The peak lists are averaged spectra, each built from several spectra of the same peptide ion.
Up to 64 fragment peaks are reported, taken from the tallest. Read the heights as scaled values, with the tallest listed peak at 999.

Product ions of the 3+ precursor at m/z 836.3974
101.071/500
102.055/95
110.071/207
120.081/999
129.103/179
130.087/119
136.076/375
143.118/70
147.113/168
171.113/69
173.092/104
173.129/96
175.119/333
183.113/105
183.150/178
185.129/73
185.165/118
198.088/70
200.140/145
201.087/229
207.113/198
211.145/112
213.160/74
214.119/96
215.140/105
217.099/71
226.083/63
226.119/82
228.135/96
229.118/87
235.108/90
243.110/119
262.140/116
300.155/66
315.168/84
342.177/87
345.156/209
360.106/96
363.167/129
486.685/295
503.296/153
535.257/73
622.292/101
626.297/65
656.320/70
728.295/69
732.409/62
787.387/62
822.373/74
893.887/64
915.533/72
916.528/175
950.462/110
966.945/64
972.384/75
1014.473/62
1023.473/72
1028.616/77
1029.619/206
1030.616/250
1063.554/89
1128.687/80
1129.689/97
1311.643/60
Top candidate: FSQVIDEDVYPILSLQSC[+57.0215]LDK plus a potassium ion in place of a proton (+37.956 Da), site not determined
Certainty: near certain, 99%
From protein: Argininosuccinate lyase (argH, P11447)
Residues: 413-433
Labelled peaks:
120.081  F immonium
101.071  Q immonium
136.076  Y immonium
345.156  b3-H2O+
207.113  a2+
129.103  y1-H2O+
147.113  y1+
363.167  b3+
130.087  y1-NH3+
262.140  y2+
950.462  y8+
622.292  y5+
102.055  E immonium
235.108  b2+
1063.554  y9+
315.168  SQV internal
972.384  b8+
535.257  y4+
1023.473  y17++
217.099  b2-H2O+
728.295  b6+
966.945  y16++
1014.473  y17-H2O++
787.387  y20+++

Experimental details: The sample derives from Escherichia coli. For these spectra the fragmentation method was HCD.